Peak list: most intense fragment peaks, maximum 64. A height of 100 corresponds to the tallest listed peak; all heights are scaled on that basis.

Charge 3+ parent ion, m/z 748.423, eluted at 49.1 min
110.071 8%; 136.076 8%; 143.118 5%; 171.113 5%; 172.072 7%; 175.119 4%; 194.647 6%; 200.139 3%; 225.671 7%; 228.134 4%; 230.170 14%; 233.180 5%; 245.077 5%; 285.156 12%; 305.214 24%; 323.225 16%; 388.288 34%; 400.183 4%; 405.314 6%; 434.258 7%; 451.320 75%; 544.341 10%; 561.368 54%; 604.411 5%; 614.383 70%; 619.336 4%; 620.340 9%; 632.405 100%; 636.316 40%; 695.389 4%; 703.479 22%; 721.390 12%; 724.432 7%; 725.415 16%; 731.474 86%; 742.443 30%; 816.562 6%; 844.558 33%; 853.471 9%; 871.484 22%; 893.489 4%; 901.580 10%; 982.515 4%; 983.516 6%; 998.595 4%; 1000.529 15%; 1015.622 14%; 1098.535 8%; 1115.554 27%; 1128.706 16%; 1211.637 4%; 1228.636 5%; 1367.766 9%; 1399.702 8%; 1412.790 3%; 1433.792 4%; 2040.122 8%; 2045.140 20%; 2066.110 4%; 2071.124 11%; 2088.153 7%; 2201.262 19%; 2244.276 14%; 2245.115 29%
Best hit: K(+304.21)QAVIGNLDEEQYK(+304.21)
Probability: 98%
Could also be: none
Mods: a TMTpro tag on K1 and a TMTpro tag on K14 | Chemical formula: C87[13C]14H165N21[15N]4O31 | Theoretical neutral mass: 2242.2454 Da | Explained intensity: 70% | Backbone bonds with an ion: 12 of 13 | Protein's organism: Rattus norvegicus | Neutral mass: 2242.247 Da
Peaks accounted for:
110.071 8% unknown; 136.076 8% Imm-Y; 143.118 5% int(AV-CO); 171.113 5% int(AV); 172.072 7% int(GN); 175.119 4% unknown; 194.647 6% unknown; 200.139 3% int(NL-CO); 225.671 7% unknown; 228.134 4% int(NL); 230.170 14% unknown; 233.180 5% unknown; 245.077 5% int(DE); 285.156 12% int(IGN); 305.214 24% whole tag; 323.225 16% unknown; 388.288 34% unknown; 400.183 4% int(GNLD); 405.314 6% a1; 434.258 7% unknown; 451.320 75% y1; 544.341 10% b2-NH3; 561.368 54% b2; 604.411 5% a3; 614.383 70% y2; 619.336 4% unknown; 620.340 9% unknown; 632.405 100% b3; 636.316 40% unknown; 695.389 4% unknown; 703.479 22% a4; 721.390 12% unknown; 724.432 7% y3-H2O; 725.415 16% y3-NH3; 731.474 86% b4; 742.443 30% y3; 816.562 6% a5; 844.558 33% b5; 853.471 9% y4-H2O; 871.484 22% y4; 893.489 4% unknown; 901.580 10% b6; 982.515 4% y5-H2O; 983.516 6% unknown; 998.595 4% b7-NH3; 1000.529 15% y5; 1015.622 14% b7; 1098.535 8% y6-NH3; 1115.554 27% y6; 1128.706 16% b8; 1211.637 4% unknown; 1228.636 5% y7; 1367.766 9% unknown; 1399.702 8% y9; 1412.790 3% unknown; 1433.792 4% unknown; 2040.122 8% unknown; 2045.140 20% unknown; 2066.110 4% unknown; 2071.124 11% unknown; 2088.153 7% unknown; 2201.262 19% unknown; 2244.276 14% unknown; 2245.115 29% unknown

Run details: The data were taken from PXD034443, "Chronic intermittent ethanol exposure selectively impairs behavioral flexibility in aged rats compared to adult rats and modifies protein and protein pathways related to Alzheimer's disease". Sample organism: Rattus norvegicus. Sample conditions: material: hippocampus; time: young adult (8 weeks old at start); tmt mix: ethanol gavage and water gavage rats; fraction: 20. Enzyme used for proteolysis: trypsin. Tandem mass spectra were obtained on Q Exactive HF.